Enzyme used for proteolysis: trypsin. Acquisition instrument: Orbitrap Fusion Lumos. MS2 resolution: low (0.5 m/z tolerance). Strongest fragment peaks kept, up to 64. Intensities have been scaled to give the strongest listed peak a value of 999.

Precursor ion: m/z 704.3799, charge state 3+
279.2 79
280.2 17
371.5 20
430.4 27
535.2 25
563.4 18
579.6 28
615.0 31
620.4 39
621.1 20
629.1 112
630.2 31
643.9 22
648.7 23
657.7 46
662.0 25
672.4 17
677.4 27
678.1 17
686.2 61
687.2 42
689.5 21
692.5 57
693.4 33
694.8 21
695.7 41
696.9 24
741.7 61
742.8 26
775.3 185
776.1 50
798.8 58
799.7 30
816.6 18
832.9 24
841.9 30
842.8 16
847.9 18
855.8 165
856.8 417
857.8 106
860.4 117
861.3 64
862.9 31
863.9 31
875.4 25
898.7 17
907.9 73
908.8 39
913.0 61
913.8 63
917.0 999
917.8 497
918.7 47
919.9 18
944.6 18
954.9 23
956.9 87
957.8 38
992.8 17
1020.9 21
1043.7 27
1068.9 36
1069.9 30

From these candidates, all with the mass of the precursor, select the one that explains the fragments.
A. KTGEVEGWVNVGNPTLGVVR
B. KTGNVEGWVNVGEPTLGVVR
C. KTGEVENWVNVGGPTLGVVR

KTGEVENWVNVGGPTLGVVR, labeled C.

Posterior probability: 0.99
Fragment matches: y9 = 855.8, b11²⁺ = 629.1, y7 = 741.7, b13²⁺ = 686.2, y8 = 798.8, b12²⁺ = 657.7, y11 = 1068.9, b16²⁺ = 841.9, y8 13C = 799.7, y11 13C = 1069.9, b10²⁺ = 579.6, y4 = 430.4, b9 = 1043.7, y7 13C = 742.8, y11²⁺ = 535.2, y10 = 954.9